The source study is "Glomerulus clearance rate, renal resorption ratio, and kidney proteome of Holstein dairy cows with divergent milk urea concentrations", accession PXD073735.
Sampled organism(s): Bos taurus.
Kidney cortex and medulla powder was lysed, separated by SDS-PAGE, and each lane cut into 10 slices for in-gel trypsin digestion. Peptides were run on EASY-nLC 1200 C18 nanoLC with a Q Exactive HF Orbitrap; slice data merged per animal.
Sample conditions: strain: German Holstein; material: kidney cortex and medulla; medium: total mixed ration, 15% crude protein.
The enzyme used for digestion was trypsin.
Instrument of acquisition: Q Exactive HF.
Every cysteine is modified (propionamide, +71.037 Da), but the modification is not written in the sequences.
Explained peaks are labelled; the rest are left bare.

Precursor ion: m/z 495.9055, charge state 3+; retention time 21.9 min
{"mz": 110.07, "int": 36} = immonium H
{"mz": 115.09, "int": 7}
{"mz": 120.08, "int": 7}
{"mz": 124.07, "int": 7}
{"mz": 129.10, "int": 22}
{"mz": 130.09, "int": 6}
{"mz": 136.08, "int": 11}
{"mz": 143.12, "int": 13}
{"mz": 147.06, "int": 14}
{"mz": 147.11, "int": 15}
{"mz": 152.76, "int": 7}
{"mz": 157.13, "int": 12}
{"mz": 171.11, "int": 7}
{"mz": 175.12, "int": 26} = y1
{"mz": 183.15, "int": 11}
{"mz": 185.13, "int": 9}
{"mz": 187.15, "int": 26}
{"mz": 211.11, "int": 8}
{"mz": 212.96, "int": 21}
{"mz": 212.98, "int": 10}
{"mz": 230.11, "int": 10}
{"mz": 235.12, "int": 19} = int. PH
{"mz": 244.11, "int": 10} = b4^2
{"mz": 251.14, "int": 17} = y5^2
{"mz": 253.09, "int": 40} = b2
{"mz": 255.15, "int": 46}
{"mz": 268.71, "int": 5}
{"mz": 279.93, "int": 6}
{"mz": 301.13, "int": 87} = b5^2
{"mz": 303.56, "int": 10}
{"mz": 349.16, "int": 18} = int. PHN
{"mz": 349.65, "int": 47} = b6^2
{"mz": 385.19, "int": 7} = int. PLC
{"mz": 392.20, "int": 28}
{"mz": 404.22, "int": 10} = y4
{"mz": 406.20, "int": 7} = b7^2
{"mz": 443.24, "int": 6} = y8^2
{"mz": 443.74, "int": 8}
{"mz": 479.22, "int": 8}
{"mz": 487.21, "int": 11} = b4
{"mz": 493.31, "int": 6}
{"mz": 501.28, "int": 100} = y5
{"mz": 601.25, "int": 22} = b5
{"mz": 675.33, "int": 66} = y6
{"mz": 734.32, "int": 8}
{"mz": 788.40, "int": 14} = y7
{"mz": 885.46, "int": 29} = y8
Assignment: HDPHNPLCPGATR, almost certain
Precursor mass error: +0.3 ppm | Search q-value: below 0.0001 | From protein: Galactose-1-phosphate uridylyltransferase (GALT, A0AAF6DM13) | Protein positions: 66-78